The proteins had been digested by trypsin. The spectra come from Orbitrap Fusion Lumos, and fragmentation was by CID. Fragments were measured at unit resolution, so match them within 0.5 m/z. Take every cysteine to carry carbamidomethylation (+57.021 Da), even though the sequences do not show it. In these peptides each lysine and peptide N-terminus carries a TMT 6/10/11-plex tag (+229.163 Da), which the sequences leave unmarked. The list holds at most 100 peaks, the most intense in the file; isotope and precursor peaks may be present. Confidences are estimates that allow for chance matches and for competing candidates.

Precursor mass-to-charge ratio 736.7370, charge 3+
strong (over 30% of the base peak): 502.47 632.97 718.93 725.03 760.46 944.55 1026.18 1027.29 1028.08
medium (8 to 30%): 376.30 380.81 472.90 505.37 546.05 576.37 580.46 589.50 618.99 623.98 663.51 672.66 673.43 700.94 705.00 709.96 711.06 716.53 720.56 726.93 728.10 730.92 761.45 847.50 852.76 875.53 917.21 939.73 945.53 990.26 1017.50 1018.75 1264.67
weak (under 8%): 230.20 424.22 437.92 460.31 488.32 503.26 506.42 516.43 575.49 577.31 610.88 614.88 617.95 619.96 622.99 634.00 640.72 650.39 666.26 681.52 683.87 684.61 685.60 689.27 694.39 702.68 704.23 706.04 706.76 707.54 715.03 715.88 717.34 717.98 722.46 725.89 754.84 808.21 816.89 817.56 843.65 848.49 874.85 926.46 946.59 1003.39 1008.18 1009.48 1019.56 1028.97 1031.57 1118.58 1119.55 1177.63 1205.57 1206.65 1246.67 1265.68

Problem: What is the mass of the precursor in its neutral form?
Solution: 2207.189 Da, the result of (m/z minus 1.00728) times 3.

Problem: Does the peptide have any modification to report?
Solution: No, none.

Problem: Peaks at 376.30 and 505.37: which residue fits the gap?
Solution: Gap of 129.07 observed, consistent with residue mass 129.04 for glutamate (E).

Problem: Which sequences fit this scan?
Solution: TEKGESSSPSPSAEK
Conf.: almost certain
Not ruled out: none

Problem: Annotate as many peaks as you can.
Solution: y1 = 376.30; y2 = 505.37; y3 = 576.37; y4 = 663.51; y5 = 760.46; y5++ = 380.81; y6 = 847.50; y7 = 944.55; y7++ = 472.90; y8 = 1031.57; y8++ = 516.43; y9 = 1118.58; y10 = 1205.57; y14++ = 939.73; b2 = 460.31; b3 = 817.56; b5++ = 502.47; b6++ = 546.05; b7 = 1177.63; b7++ = 589.50; b8 = 1264.67; b8++ = 632.97; b9++ = 681.52; b10++ = 725.03; b13++ = 852.76; b14++ = 917.21; y2-NH3 = 488.32; b7-H2O++ = 580.46; b8-H2O++ = 623.98; b9-H2O++ = 672.66; precursor-H2O+++ = 730.92; y2 M+1 = 506.42; y3 M+1 = 577.31; y5 M+1 = 761.45; y6 M+1 = 848.49; y7 M+1 = 945.53; y9 M+1 = 1119.55; y10 M+1 = 1206.65; b8 M+1 = 1265.68

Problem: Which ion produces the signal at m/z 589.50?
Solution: Ion b7++ is the peak at m/z 589.50: the first 7 residues (TEKGESS), charge 2+.